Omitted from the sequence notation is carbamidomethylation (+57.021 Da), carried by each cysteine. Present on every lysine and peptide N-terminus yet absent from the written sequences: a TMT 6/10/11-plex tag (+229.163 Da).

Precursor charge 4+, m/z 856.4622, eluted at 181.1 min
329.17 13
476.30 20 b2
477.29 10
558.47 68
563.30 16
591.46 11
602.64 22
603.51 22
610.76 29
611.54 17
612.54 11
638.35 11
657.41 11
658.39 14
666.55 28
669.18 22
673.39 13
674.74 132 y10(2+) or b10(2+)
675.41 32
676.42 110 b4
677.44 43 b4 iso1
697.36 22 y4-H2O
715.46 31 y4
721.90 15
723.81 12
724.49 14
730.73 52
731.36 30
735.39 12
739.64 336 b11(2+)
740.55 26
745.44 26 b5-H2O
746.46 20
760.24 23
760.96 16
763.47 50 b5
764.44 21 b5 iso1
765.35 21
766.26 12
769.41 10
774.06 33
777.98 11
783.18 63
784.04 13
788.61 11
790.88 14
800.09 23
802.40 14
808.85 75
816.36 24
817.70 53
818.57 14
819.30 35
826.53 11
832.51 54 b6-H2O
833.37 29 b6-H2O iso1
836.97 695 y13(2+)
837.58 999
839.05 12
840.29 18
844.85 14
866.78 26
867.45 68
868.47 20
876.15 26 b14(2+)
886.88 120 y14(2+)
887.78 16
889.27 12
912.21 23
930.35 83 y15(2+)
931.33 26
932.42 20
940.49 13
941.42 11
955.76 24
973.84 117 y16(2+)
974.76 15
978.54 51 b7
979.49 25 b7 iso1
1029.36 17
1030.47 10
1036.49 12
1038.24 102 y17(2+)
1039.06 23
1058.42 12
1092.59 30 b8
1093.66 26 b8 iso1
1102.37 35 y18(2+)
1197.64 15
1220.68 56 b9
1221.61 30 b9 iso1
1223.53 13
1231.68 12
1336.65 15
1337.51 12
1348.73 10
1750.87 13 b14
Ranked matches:
1) VFSISSQNQQESSVPEVPDVAHLPLEK	confident
Mods: only the fixed ones
Chemical formula: C146[13C]8H246N36[15N]2O49
Precursor mass error: +1.8 ppm
Cleavages seen: 12 of 26
From protein: PHD finger protein 20-like protein 1 (PHF20L1, A8MW92)
Residues: 442-468
Taxon: Homo sapiens

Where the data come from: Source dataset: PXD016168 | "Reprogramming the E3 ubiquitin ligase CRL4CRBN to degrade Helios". Sample origin: Homo sapiens. Recorded for this sample: run type: fraction series; strain: Jurkat; material: cells; health: T-cell acute lymphoblastic leukemia cell line; time: 4 hours; tmt channels: vehicle (DMSO) x3, ALV1 1 µM, ALV2 1 µM; fraction: 3. The protein sample was treated with trypsin for digestion. Setup: Orbitrap Fusion Lumos, CID. The fragment scans are low resolution (about ±0.5 m/z).